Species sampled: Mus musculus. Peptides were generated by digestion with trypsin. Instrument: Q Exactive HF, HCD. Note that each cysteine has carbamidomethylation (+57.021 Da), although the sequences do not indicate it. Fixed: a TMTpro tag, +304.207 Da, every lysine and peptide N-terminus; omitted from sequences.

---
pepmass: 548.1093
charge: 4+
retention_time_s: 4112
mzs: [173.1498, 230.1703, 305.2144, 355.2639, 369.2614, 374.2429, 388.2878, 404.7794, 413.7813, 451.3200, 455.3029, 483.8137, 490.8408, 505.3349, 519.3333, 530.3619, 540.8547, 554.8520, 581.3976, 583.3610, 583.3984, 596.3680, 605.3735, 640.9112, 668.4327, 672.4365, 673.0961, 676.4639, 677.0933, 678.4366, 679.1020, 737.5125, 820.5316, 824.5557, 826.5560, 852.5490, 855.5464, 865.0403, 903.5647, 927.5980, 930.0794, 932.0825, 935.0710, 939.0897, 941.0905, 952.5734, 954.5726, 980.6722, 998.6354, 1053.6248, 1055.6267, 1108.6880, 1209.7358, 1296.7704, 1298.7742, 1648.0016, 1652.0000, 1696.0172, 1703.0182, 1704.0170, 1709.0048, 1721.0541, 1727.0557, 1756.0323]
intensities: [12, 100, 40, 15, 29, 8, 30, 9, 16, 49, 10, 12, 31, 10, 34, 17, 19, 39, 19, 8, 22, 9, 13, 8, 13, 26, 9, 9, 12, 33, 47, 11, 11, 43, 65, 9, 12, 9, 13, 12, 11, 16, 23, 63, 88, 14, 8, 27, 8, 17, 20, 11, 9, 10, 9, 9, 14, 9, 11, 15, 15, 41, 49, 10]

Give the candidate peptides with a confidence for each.
KATGAATPKK
Confidence in the match: 99%

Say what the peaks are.
305.2144 [intact tag], 369.2614 [b1^2], 404.7794 [b2^2], 451.3200 [y1], 455.3029 [b3^2], 483.8137 [b4^2], 490.8408 [y3^2], 519.3333 [b5^2], 554.8520 [b6^2], 596.3680 [b7-H2O^2], 605.3735 [b7^2], 640.9112 [y7^2], 737.5125 [b1], 980.6722 [y3], 1108.6880 [b6], 1209.7358 [b7]

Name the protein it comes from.
Histone H1.2 (H1-2, P15864), residues 140 to 149 (not unique: other genes encoding it, 1).

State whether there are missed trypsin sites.
2 missed, following K1 and K9.

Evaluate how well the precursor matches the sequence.
By calculation the m/z is 548.1085, which means an error of +1.4 ppm.